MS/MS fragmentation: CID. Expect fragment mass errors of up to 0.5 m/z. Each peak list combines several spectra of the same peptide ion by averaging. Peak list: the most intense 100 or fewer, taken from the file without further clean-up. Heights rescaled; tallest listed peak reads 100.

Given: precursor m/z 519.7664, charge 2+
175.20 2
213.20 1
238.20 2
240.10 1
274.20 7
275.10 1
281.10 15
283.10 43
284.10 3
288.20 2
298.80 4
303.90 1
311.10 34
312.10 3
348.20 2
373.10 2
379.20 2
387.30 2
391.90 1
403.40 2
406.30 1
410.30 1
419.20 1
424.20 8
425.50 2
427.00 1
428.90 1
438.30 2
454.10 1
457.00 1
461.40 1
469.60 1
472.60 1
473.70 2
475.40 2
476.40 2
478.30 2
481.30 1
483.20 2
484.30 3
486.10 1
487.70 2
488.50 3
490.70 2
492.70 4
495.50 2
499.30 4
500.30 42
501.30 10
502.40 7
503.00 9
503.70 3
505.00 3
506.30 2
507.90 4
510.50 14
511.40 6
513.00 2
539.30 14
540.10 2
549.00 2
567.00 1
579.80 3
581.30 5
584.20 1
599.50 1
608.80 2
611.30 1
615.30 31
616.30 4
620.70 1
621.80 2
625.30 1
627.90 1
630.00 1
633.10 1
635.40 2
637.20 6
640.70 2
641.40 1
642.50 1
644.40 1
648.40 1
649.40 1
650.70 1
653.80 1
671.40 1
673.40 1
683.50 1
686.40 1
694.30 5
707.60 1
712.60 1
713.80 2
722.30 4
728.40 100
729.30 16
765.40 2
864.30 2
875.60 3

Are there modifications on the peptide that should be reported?
No, there is none to report.

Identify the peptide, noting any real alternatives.
YFLDPEVR (confidence 99%)

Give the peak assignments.
* 728.40 = y6
* 283.10 = a2
* 500.30 = y4
* 311.10 = b2
* 615.30 = y5
* 729.30 = y6 isotope
* 510.50 = p-H2O 2+
* 539.30 = b4
* 501.30 = y4 isotope
* 424.20 = b3
* 274.20 = y2
* 616.30 = y5 isotope
* 875.60 = y7
* 483.20 = y4-NH3
* 765.40 = b6

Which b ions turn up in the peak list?
b2, b3, b4 and b6.